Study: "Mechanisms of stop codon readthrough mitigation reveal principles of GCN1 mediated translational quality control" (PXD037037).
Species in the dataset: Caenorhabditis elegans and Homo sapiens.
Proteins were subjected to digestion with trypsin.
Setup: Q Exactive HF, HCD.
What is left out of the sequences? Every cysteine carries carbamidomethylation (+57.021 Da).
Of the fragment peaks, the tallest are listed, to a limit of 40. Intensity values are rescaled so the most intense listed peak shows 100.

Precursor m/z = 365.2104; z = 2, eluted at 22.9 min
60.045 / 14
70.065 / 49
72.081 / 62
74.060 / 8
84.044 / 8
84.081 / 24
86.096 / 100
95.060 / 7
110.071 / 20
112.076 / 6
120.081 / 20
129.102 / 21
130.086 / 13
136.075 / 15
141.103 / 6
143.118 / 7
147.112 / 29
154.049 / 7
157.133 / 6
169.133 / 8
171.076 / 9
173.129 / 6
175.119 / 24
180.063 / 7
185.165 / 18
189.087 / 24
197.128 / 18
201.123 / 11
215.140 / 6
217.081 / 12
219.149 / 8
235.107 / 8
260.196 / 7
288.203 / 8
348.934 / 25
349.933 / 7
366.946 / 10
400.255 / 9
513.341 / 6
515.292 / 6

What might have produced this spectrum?
* SELGPVK	very likely, 90%

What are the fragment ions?
86.096 is L/I immonium; 72.081 is V immonium; 70.065 is P immonium; 147.112 is y1; 189.087 is a2; 84.081 is K-NH3 immonium; 129.102 is y1-H2O; 197.128 is internal PV; 60.045 is a1; 130.086 is y1-NH3; 217.081 is b2; 400.255 is y4; 84.044 is E-H2O immonium; 169.133 is internal PV-CO; 513.341 is y5

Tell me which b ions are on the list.
b2.

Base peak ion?
Ion L/I immonium is the peak at m/z 86.096: the immonium ion of leucine or isoleucine.